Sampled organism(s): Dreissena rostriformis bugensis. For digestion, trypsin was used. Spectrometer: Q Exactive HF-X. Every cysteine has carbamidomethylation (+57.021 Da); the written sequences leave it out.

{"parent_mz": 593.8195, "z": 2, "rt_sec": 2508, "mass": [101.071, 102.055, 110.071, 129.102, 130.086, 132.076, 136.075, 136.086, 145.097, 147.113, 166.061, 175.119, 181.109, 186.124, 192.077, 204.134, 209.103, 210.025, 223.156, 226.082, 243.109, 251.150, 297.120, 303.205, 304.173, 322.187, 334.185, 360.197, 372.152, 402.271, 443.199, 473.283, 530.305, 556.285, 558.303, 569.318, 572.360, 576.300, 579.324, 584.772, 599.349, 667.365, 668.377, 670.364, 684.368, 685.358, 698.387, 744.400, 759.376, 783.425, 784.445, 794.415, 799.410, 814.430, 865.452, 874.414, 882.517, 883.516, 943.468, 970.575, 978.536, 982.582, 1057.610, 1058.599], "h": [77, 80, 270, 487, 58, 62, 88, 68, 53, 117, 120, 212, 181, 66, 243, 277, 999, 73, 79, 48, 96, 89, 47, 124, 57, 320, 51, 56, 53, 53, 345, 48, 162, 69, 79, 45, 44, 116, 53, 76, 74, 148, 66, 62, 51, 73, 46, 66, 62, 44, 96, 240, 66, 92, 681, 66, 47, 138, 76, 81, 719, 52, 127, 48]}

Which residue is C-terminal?
R (arginine).

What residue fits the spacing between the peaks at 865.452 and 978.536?
A gap of 113.084 fits leucine or isoleucine (L/I), residue mass 113.084.

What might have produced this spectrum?
AHLASQYIQR
Probability correct: 0.99
Other contenders: none found

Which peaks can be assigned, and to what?
ion	m/z
imm(Q)	101.071
imm(H)	110.071
imm(Y)	136.075
y1	175.119
a2	181.109
b2	209.103
internal HL-CO	223.156
internal HL	251.150
b3-H2O	304.173
b3	322.187
y9^2+	558.303
y4	579.324
y6	794.415
y7	865.452
y8	978.536

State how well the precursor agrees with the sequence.
Calculated m/z: 593.8200; error: -0.8 ppm.